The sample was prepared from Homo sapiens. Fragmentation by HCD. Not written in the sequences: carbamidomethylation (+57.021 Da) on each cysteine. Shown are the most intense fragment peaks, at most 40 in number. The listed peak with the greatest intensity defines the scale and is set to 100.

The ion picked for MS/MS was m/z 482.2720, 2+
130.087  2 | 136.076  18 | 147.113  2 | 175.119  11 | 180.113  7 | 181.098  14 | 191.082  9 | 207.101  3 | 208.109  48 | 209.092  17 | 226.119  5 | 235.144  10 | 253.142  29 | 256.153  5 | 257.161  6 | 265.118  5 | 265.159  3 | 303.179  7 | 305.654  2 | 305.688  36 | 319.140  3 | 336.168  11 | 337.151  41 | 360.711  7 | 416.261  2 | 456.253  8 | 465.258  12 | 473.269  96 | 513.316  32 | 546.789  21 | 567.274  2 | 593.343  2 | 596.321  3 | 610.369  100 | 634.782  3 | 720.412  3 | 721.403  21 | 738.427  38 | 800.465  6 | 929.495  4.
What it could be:
1. QPQPPLQR, 99%
PTMs: none | Calculated mass: 962.5298 Da | Precursor mass error: -0.3 ppm | Species: Homo sapiens | Precursor neutral mass: 962.529 Da | Order not shown by the fragments: Q1-P2
Fragment matches:
| m/z | ion |
|---|---|
| 175.119 | y1+ +R |
| 303.179 | y2+ +Q |
| 416.261 | y3+ +L |
| 513.316 | y4+ +P |
| 257.161 | y4++ |
| 610.369 | y5+ +P |
| 305.688 | y5++ |
| 738.427 | y6+ +Q |
| 226.119 | b2+ +QP |
| 593.343 | y5-NH3+ |
| 721.403 | y6-NH3+ |
| 208.109 | b2-H2O+ |
| 209.092 | b2-NH3+ |
| 336.168 | b3-H2O+ |
| 337.151 | b3-NH3+ |
| 473.269 | precursor-H2O++ |